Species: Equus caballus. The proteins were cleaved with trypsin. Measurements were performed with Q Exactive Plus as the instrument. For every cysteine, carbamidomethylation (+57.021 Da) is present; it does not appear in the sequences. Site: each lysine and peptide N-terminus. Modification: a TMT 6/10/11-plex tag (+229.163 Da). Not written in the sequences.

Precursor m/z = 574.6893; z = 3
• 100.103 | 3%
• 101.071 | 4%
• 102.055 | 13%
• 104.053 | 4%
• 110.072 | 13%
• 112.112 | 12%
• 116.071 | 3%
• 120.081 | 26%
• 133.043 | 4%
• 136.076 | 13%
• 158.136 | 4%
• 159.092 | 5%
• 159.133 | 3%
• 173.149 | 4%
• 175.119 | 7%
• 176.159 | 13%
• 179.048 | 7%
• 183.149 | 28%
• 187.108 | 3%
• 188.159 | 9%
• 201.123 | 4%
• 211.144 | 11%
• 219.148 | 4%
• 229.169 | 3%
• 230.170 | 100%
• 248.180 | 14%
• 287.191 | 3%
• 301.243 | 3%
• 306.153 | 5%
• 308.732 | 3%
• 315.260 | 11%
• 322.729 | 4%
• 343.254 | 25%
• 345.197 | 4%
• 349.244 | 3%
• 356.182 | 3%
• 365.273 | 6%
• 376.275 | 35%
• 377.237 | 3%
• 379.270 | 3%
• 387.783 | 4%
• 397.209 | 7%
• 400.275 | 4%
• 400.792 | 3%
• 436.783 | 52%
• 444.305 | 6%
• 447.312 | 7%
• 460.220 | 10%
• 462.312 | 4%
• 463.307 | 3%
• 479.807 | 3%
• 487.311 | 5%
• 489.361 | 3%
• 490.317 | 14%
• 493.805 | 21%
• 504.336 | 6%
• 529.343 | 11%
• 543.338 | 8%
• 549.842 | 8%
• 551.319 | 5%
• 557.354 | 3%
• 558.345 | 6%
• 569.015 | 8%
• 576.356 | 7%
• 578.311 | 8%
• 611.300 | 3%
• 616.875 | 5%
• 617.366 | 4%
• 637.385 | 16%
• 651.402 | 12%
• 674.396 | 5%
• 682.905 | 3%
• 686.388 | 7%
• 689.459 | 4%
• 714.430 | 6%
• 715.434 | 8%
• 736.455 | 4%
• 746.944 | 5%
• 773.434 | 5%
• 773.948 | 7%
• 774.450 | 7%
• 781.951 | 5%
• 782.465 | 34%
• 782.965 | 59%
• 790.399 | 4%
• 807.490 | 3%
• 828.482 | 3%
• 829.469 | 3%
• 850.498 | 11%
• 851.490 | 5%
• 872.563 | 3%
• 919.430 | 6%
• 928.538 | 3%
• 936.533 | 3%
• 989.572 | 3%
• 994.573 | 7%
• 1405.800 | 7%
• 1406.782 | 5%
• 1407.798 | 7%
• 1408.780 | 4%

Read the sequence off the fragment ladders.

The precursor, m/z 574.6893 with charge state 3+, has neutral mass 1721.046 Da.

y-ion ladder, read starting at the C-terminus, from H2O plus a proton (19.018):
y1 376.275: +357.257 = K(+229.16)
y2 490.317: +114.042 = N
y3 637.385: +147.068 = F
y4 736.455: +99.070 = V
y5 850.498: +114.043 = N
End of the y ladder to MH+: 871.56 = a gap, left open

Here is the b series, read from the N-terminus and starting from a proton (1.007):
b1 287.191: +286.184 = G with the terminal +229.16
b 872.563: +585.372 = a gap, left open

Reading, N- to C-terminus: G<gap 585.372>NVFNK (unresolved stretches are given as masses).

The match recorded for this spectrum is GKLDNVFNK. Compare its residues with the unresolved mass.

The gap of 585.372 is K(tmt)LD, calculated 585.369.
Peptide mass: 1721.044 Da (calculated).

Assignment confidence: 0.99
Ion assignments:
* 376.275 = y1
* 490.317 = y2
* 637.385 = y3
* 736.455 = y4
* 850.498 = y5
* 287.191 = b1
* 322.729 = b2^2
* 379.270 = b3^2
* 872.563 = b4
* 436.783 = b4^2
* 493.805 = b5^2
* 543.338 = b6^2
* 616.875 = b7^2
* 569.015 = p-NH3^3
* 120.081 = imm F
* 230.170 = tag ion